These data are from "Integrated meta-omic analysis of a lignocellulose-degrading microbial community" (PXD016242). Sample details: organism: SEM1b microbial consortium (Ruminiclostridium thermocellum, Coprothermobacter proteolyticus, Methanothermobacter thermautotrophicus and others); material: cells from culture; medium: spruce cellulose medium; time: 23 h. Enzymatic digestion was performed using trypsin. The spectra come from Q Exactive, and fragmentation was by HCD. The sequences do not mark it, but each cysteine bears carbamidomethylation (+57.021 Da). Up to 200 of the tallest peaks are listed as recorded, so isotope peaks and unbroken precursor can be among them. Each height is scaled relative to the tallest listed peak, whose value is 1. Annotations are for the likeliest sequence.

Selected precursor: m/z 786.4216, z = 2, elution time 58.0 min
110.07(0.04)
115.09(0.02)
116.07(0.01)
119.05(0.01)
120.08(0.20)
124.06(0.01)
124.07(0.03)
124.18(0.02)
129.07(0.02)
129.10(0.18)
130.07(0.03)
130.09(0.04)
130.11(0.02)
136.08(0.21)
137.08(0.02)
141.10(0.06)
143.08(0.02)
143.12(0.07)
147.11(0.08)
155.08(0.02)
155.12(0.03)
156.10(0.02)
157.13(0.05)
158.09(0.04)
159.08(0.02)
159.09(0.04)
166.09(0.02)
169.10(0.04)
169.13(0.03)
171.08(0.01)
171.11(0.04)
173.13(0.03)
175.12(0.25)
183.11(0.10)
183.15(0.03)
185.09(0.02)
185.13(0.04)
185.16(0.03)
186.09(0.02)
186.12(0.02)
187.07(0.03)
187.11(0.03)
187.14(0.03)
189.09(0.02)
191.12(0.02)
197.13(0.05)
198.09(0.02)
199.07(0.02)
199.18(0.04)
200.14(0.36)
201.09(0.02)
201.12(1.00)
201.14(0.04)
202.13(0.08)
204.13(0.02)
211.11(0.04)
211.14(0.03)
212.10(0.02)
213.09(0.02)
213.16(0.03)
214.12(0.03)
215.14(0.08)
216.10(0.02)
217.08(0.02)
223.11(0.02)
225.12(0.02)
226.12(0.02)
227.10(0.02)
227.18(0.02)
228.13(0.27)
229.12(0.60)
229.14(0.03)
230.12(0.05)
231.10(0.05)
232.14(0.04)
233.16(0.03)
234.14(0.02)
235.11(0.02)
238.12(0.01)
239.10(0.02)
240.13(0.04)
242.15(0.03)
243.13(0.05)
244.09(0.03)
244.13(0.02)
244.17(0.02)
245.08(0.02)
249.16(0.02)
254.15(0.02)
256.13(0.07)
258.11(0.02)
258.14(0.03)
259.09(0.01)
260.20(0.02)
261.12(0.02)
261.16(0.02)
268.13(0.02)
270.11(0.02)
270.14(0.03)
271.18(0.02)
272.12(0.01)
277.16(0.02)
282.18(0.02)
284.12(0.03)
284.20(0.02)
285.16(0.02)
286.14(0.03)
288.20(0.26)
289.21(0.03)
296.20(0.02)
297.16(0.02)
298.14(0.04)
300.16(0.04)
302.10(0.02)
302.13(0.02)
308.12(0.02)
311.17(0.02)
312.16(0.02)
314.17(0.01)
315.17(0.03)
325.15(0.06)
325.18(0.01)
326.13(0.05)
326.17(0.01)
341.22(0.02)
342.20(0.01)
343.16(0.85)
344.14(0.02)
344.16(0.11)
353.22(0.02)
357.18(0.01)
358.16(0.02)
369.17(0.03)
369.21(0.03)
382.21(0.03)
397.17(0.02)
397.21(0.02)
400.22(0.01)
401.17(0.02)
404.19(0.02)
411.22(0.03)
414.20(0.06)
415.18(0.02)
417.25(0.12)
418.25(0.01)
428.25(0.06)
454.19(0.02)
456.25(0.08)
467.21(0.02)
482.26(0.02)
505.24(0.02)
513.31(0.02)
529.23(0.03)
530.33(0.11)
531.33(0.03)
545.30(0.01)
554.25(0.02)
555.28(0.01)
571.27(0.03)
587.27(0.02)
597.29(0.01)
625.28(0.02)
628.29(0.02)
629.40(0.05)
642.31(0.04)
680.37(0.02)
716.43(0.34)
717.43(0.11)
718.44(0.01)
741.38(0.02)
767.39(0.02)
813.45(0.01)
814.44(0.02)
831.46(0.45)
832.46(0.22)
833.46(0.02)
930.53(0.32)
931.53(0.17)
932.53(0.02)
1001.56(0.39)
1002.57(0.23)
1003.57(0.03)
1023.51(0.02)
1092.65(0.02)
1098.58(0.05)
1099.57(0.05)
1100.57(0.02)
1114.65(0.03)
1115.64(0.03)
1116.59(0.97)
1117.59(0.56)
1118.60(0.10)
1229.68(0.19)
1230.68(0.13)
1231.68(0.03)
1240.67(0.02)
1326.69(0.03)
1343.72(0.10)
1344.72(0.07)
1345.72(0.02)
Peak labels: y1 +R at 175.12; y2 +I at 288.20; y3 +E at 417.25; y4 +I at 530.33; y5 +V at 629.40; y6 +S at 716.43; y7 +N[+0.9840] at 831.46; y8 +V at 930.53; y9 +A at 1001.56; y10 +D at 1116.59; y11 +I at 1229.68; y12 +N at 1343.72; b2 +DI at 229.12; b3 +N at 343.16; b4 +I at 456.25; b5 +D at 571.27; b6 +A at 642.31; b7 +V at 741.38; y1-NH3 at 158.09; y2-NH3 at 271.18; y3-NH3 at 400.22; y4-NH3 at 513.31; y7-H2O at 813.45; y7-NH3 at 814.44; y10-H2O at 1098.58; y12-NH3 at 1326.69; b2-H2O at 211.11; b3-H2O at 325.15; b3-NH3 at 326.13; b5-NH3 at 554.25; b6-NH3 at 625.28; a2 at 201.12; a3 at 315.17; a4 at 428.25; int AV-CO at 143.12; int DA-CO at 159.08; int SV-H2O at 169.10; int AV at 171.11; int VI-CO at 185.16; int DA at 187.07; int SV at 187.11; int IN-CO at 200.14; int VI at 213.16; int IE-CO at 215.14; int IE-H2O at 225.12; int IN at 228.13; int IE at 243.13; int VN[+0.9840]S-H2O at 284.12; int DAV at 286.14; int IDA at 300.16; int VN[+0.9840]S at 302.13; int INI at 341.22; int VIE at 342.20; int DAVN[+0.9840] at 401.17; int NIDA at 414.20; int IN-CO M+1 at 201.14; a2 M+1 at 202.13; int IN M+1 at 229.14; b2 M+1 at 230.12; y2 M+1 at 289.21; b3 M+1 at 344.16; y3 M+1 at 418.25; y4 M+1 at 531.33; y6 M+1 at 717.43; y6 M+2 at 718.44; y7 M+1 at 832.46; y7 M+2 at 833.46; y8 M+1 at 931.53; y8 M+2 at 932.53; y9 M+1 at 1002.57; y9 M+2 at 1003.57; y10-H2O M+1 at 1099.57; y10-H2O M+2 at 1100.57; y10 M+1 at 1117.59; y10 M+2 at 1118.60; y11 M+1 at 1230.68; y11 M+2 at 1231.68; y12 M+1 at 1344.72; y12 M+2 at 1345.72
Sequence: DINIDAVN[+0.9840]SVIEIR (99%)
Mods: deamidation on N8
Molecular formula: C67H114N18O25
Theoretical neutral mass: 1570.8203 Da
Error: +5.3 ppm
Cleavages seen: 12 of 13
Measured neutral mass: 1570.829 Da
Residues the ladder does not order: D1-I2